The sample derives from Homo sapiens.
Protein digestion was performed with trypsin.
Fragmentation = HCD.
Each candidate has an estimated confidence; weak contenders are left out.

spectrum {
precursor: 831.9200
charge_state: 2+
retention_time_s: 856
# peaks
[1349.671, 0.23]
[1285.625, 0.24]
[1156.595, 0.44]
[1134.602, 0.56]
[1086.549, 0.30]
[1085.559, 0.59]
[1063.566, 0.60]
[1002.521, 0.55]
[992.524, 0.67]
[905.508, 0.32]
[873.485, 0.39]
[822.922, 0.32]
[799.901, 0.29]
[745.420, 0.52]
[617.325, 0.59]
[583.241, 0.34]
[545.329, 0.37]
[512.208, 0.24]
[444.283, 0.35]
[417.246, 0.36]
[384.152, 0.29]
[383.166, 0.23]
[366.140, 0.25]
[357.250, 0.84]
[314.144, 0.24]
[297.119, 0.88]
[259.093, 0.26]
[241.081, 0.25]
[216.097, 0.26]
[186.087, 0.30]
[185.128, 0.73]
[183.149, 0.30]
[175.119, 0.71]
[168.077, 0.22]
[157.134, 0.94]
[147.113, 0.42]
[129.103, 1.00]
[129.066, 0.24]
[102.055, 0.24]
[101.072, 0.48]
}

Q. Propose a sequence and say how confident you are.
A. QGQSQAASSSSVTSPIK
Assignment confidence: firm

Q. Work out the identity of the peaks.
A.
| m/z | ion |
|---|---|
| 101.072 | a1 |
| 129.103 | y1-H2O |
| 147.113 | y1 |
| 168.077 | b2-H2O |
| 186.087 | b2 |
| 216.097 | int(QS) |
| 297.119 | b3-NH3 |
| 314.144 | b3 |
| 357.250 | y3 |
| 383.166 | b4-H2O |
| 384.152 | b4-NH3 |
| 444.283 | y4 |
| 512.208 | b5-NH3 |
| 545.329 | y5 |
| 583.241 | b6-NH3 |
| 822.922 | precursor-H2O++ |
| 992.524 | y10 |
| 1063.566 | y11 |
| 1134.602 | y12 |

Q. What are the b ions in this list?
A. b2 and b3.